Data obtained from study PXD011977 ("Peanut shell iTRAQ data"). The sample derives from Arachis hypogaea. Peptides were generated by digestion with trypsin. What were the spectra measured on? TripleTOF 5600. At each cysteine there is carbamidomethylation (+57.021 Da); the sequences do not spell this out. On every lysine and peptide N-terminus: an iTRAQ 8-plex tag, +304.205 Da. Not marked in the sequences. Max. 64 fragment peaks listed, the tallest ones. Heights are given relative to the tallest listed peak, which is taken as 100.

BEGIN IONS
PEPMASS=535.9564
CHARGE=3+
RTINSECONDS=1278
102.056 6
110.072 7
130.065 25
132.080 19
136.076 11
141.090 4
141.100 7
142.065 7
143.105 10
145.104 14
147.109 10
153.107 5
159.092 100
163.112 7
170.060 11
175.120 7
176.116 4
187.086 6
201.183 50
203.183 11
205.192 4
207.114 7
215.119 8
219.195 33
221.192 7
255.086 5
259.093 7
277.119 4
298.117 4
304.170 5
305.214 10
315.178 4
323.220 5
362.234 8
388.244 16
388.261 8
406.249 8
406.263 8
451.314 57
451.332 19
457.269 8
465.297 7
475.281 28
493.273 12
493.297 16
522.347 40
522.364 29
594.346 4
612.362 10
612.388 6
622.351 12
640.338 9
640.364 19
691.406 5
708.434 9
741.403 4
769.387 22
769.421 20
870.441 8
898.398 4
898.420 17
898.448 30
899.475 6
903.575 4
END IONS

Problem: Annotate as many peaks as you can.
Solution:
451.31,y1 +K
522.35,y2 +A
708.43,y3 +W
406.26,b1 +T
493.30,b2 +S
640.36,b3 +F
769.39,b4 +E
898.45,b5 +E
691.41,y3-NH3
475.28,b2-H2O
622.35,b3-H2O
465.30,a2
612.36,a3
741.40,a4
870.44,a5
259.09,internal-EE
277.12,internal-FE
102.06,imm(E)
159.09,imm(W)
305.21,intact tag

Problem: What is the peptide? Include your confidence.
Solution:
1. TSFEEWAK: confident

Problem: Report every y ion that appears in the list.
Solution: y1, y2 and y3.

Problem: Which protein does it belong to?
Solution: Photosystem I P700 chlorophyll a apoprotein A1 (Ahy_A08g038876, A0A445BUM3), residues 21 to 28; number of other genes with the same peptide: 4.